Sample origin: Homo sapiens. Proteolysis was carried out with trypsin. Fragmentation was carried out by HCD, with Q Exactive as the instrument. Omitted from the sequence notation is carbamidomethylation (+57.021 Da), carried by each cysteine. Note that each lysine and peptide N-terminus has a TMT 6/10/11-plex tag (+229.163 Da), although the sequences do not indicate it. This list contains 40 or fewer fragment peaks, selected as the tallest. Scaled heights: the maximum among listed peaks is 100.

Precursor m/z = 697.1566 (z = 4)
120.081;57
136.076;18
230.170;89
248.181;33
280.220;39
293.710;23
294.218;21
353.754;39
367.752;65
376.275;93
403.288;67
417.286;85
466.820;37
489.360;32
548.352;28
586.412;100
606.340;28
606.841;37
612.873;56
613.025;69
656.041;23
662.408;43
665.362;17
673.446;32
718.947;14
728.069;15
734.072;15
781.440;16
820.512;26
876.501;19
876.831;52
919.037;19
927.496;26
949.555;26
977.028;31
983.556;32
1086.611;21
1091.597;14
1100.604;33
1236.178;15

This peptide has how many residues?
17 residues in total.

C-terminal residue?
Residue: lysine (K).

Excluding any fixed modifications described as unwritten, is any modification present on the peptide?
No, there is none to report.

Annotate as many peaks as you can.
376.275	y1 +K
489.360	y2 +L
586.412	y3 +P
293.710	y3++
673.446	y4 +S
820.512	y5 +F
949.555	y6 +E
781.440	y11++
927.496	y13++ +YE
977.028	y14++ +V
294.218	b1++ +K
367.752	b2++ +F
417.286	b3++ +V
466.820	b4++ +V
548.352	b5++ +Y
612.873	b6++ +E
662.408	b7++ +V
718.947	b8++ +L
919.037	b11++ +RED
613.025	b11+++
983.556	b12++ +E
656.041	b12+++
1100.604	b14++ +FS
734.072	b14+++
1091.597	b14-H2O++
120.081	imm F
136.076	imm Y
230.170	tag ion

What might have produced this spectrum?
{"KFVVYEVLREDEFSPLK": 0.99}